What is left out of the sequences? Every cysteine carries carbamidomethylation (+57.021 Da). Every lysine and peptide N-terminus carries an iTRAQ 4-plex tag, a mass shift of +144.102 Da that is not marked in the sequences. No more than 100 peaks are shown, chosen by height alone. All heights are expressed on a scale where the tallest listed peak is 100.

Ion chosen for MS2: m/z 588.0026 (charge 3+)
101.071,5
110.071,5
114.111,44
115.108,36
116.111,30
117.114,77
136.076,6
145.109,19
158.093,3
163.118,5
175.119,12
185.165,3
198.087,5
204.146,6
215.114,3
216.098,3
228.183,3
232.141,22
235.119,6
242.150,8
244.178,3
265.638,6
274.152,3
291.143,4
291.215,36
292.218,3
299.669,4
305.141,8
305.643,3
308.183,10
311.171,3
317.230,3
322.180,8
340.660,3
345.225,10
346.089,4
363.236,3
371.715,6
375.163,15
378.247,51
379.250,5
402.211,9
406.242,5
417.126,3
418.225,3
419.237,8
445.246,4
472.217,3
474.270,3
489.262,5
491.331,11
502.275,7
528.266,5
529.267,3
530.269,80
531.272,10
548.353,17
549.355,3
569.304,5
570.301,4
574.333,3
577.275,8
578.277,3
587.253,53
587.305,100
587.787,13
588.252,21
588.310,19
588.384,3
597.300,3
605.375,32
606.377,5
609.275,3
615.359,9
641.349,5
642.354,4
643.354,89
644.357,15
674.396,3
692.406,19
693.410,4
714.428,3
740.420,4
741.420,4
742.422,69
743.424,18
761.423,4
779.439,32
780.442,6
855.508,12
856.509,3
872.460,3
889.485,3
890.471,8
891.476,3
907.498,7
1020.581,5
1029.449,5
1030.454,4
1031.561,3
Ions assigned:
m/z 291.215: y1+
m/z 378.247: y2+
m/z 491.331: y3+
m/z 548.353: y4+
m/z 605.375: y5+
m/z 692.406: y6+
m/z 779.439: y7+
m/z 907.498: y8+
m/z 1020.581: y9+
m/z 274.152: b1+
m/z 402.211: b2+
m/z 530.269: b3+
m/z 643.354: b4+
m/z 742.422: b5+
m/z 855.508: b6+
m/z 674.396: y6-H2O+
m/z 761.423: y7-H2O+
m/z 889.485: y8-H2O+
m/z 890.471: y8-NH3+
m/z 445.246: y8-H2O++
m/z 502.275: a3+
m/z 615.359: a4+
m/z 714.428: a5+
m/z 198.087: internal QS-H2O
m/z 216.098: internal QS
m/z 242.150: internal QI
m/z 101.071: immonium Q
m/z 145.109: cleaved tag
m/z 114.111: tag reporter
m/z 115.108: tag reporter
m/z 116.111: tag reporter
m/z 117.114: tag reporter
m/z 292.218: y1+ 13C
m/z 379.250: y2+ 13C
m/z 531.272: b3+ 13C
m/z 549.355: y4+ 13C
m/z 606.377: y5+ 13C
m/z 644.357: b4+ 13C
m/z 693.410: y6+ 13C
m/z 743.424: b5+ 13C
m/z 780.442: y7+ 13C
m/z 856.509: b6+ 13C
m/z 891.476: y8-NH3+ 13C
Possible identities:
1. EQQIVIQSSGGLSK (prob. 99%)
PTMs: only the fixed ones
Molecular formula: C70[13C]6H132N20[15N]2O25
Share of listed intensity explained: 63%
Cleavages seen: 13 of 13
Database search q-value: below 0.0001
Protein: Stress-70 protein, mitochondrial (Hspa9, P38647)
Location: 542-555
Taxon: Mus musculus

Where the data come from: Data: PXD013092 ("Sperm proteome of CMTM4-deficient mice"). The sample analysed here came from Mus musculus. Sample details: material: sperm; itraq mix: Cmtm4 knockout and wild type. The digest was prepared with trypsin. The experiment used Q Exactive as its mass spectrometer.